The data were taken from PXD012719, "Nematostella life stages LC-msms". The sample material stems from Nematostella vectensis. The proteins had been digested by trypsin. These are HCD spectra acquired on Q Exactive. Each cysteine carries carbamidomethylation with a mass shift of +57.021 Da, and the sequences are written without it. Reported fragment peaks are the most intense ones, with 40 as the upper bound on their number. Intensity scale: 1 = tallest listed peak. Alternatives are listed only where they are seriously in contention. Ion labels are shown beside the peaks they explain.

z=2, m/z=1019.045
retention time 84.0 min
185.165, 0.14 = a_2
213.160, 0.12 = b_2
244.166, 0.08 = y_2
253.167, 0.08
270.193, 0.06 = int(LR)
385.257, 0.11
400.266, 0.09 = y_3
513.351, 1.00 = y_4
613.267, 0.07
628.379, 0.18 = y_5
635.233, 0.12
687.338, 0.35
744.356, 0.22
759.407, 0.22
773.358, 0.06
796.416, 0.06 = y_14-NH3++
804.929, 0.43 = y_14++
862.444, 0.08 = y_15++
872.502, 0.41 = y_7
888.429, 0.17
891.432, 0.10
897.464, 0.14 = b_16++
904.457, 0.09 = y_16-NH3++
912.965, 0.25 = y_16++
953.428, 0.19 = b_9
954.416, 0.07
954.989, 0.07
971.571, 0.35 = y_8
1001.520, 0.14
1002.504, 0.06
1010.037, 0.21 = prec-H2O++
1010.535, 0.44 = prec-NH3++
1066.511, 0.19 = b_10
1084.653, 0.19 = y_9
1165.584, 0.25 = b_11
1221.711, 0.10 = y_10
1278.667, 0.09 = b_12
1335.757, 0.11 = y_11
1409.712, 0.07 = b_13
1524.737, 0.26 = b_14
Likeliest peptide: LVTDGTDNHLVLMDLRPK
Assignment confidence: 99%
Modifications: none | Molecular formula: C88H149N25O28S | Backbone bonds with an ion: 13 of 17 | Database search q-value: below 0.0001 | Protein: Serine hydroxymethyltransferase (NEMVEDRAFT_v1g129467, A7SS63) | Position in protein: 338-355 | Taxon: Nematostella vectensis | Residues whose order the peaks leave open: L1-V2, G5-D7, P17-K18